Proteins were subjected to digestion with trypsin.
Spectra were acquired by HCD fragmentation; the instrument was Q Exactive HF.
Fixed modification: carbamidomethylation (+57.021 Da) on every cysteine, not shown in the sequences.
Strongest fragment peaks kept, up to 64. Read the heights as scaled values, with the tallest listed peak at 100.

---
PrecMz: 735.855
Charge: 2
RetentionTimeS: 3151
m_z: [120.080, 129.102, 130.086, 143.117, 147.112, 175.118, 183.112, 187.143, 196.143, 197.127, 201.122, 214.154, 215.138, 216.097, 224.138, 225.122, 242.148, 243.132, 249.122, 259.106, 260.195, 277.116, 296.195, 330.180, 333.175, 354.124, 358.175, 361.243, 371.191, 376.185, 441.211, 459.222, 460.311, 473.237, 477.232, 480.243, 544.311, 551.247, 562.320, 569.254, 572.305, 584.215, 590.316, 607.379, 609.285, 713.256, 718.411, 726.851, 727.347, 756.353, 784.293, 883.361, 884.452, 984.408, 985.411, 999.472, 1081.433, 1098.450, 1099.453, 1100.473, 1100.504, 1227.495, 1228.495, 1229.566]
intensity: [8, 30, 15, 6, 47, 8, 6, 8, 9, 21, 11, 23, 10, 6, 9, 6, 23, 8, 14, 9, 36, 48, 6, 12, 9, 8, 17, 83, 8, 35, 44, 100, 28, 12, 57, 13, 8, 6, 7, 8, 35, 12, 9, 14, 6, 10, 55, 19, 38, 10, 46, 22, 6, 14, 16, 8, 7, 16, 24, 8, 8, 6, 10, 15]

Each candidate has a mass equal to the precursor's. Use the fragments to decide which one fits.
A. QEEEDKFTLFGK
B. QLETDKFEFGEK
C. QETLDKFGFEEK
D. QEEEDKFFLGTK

Pick B, QLETDKFEFGEK. The b and y ions that match come to 1 for A, 10 for B, 5 for C and 1 for D.

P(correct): 99%
Identified fragments: 120.080 is immonium F, 129.102 is y1-H2O, 130.086 is y1-NH3, 147.112 is y1, 214.154 is a2, 224.138 is b2-H2O, 225.122 is b2-NH3, 242.148 is b2, 333.175 is y3, 371.191 is b3, 480.243 is y4, 569.254 is b5-H2O, 609.285 is y5, 726.851 is prec-H2O++, 727.347 is prec-NH3++, 756.353 is y6, 884.452 is y7, 999.472 is y8, 1229.566 is y10